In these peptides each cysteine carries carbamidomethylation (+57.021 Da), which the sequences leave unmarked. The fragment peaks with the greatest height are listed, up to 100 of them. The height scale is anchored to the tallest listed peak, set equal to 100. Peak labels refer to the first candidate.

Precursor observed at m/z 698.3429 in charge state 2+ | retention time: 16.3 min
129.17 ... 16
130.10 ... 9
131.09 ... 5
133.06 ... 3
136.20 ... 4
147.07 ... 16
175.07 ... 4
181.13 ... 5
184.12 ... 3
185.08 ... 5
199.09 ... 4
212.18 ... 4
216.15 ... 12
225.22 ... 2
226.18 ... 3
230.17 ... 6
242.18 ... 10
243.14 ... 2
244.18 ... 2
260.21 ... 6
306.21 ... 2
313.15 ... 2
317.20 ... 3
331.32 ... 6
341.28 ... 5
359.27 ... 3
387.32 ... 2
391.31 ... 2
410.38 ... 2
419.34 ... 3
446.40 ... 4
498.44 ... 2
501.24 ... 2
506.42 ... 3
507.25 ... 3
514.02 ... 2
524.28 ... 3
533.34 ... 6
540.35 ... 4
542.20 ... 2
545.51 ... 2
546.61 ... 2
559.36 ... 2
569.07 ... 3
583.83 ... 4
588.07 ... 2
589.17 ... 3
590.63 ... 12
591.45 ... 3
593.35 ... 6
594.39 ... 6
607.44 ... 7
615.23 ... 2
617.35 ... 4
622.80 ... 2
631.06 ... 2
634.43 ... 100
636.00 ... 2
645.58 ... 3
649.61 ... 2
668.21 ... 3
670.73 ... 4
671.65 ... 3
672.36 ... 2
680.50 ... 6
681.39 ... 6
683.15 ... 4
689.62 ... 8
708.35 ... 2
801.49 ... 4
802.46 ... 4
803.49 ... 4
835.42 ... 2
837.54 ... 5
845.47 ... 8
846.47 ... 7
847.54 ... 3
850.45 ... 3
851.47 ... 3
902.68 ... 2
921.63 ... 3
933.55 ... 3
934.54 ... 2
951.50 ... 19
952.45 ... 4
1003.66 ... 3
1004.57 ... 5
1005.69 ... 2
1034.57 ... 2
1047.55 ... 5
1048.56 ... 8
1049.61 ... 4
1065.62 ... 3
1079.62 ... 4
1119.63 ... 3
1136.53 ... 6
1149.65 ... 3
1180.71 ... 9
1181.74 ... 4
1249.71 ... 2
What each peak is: 147.07 [y1 +K], 260.21 [y2 +I], 331.32 [y3 +A], 446.40 [y4 +D], 593.35 [y5 +F], 708.35 [y6 +D], 837.54 [y7 +E], 951.50 [y8 +N], 1079.62 [y9 +K], 1180.71 [y10 +T], 590.63 [y10++], 216.15 [b2 +SQ], 317.20 [b3 +T], 559.36 [b5 +KN], 1065.62 [b9], 1136.53 [b10 +A], 1249.71 [b11 +I], 129.17 [y1-H2O], 242.18 [y2-H2O], 199.09 [b2-NH3], 542.20 [b5-NH3], 1047.55 [b9-H2O], 1048.56 [b9-NH3], 689.62 [precursor-H2O++], 952.45 [y8 iso1], 1049.61 [b9-NH3 iso1], 1181.74 [y10 iso1]
Top hit: SQTKNEDFDAIK - 99%
PTMs: none
Molecular formula: C59H94N16O23
Monoisotopic mass: 1394.6678 Da
Error: +2.5 ppm
Matched intensity: 34%
Bonds covered: 10 of 11
Protein: DNA-directed RNA polymerase subunit beta' (rpoC, P57145)
Protein positions: 10-21
Neutral mass: 1394.671 Da
Stretches of unproven order: S1-Q2

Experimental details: This sample is of Buchnera aphidicola str. APS (Acyrthosiphon pisum) origin. Sample conditions: strain: APS (symbiont of Acyrthosiphon pisum); material: Buchnera cells isolated from pea aphids; host: Acyrthosiphon pisum line LSR1, 4th instar. The digest was prepared with trypsin. Measured on Orbitrap Fusion. Fragment m/z values are accurate only to about 0.5.